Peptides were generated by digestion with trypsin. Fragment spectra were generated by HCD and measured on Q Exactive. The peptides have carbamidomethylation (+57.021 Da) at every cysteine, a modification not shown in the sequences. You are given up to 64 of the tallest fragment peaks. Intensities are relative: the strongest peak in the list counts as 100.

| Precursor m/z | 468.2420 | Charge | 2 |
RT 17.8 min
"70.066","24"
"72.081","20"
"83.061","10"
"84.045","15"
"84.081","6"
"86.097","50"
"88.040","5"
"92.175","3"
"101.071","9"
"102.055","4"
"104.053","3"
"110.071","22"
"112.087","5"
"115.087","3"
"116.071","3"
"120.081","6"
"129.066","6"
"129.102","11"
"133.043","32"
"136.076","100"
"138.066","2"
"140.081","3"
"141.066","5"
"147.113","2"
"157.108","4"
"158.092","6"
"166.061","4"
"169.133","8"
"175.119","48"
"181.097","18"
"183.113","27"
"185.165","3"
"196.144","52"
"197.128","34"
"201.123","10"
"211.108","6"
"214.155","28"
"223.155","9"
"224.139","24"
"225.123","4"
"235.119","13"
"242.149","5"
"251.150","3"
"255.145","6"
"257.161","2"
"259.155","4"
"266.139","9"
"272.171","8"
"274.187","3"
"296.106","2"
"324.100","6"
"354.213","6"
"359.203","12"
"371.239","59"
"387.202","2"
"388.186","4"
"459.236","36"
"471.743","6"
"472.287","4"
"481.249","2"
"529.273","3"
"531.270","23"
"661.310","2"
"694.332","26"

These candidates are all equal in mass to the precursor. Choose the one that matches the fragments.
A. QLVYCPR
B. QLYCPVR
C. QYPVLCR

B

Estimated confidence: confident, 99%
Fragment annotation: 175.119 y1, 274.187 y2, 371.239 y3, 531.270 y4, 266.139 y4++, 694.332 y5, 242.149 b2, 157.108 y1-H2O, 158.092 y1-NH3, 257.161 y2-NH3, 354.213 y3-NH3, 224.139 b2-H2O, 225.123 b2-NH3, 387.202 b3-H2O, 388.186 b3-NH3, 101.071 a1, 214.155 a2, 459.236 prec-H2O++, 169.133 int PV-CO, 197.128 int PV, 296.106 int YC-CO, 324.100 int YC, 70.066 P immonium, 72.081 V immonium, 84.045 Q-NH3 immonium, 86.097 L/I immonium, 112.087 R-NH3 immonium, 133.043 C(cam) immonium, 136.076 Y immonium